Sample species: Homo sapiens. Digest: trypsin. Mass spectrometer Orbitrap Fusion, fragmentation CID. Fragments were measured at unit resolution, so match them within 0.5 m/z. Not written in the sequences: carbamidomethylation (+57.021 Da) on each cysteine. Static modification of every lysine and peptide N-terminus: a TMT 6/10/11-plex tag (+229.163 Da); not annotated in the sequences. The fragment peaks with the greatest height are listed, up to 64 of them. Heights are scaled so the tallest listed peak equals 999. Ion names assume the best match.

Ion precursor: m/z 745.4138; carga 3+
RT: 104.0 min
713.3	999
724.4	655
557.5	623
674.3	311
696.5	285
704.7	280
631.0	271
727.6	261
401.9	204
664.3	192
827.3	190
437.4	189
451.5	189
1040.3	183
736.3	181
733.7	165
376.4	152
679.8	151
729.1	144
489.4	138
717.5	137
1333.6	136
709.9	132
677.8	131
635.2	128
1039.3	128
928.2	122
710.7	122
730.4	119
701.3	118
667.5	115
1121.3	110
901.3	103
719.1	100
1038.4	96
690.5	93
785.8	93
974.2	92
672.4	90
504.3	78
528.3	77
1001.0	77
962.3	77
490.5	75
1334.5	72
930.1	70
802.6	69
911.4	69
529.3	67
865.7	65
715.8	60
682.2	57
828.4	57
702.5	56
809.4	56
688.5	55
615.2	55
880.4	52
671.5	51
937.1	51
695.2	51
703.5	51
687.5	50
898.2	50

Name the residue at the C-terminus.
K, that is, lysine.

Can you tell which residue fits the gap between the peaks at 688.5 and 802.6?
gap=114.1; residue=asparagine (N); residue mass=114.0

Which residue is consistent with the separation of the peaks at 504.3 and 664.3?
The residue matching the gap of 160.0 is cysteine (C) with carbamidomethylation, residue mass 160.0.

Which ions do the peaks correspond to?
557.5 -> b6^2; 704.7 -> b8^2; 631.0 -> b7^2; 401.9 -> b3^2; 664.3 -> y3; 827.3 -> y4; 451.5 -> b4^2; 376.4 -> y1; 1333.6 -> y8; 667.5 -> y8^2; 901.3 -> b4; 785.8 -> b9^2; 974.2 -> y5; 504.3 -> y2; 1334.5 -> y8 isotope; 930.1 -> b11^2; 802.6 -> b3; 828.4 -> y4 isotope; 809.4 -> y4-H2O; 688.5 -> b2; 671.5 -> b2-NH3

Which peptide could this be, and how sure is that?
#1 KTNVPDFFYCQK (confidence 0.99)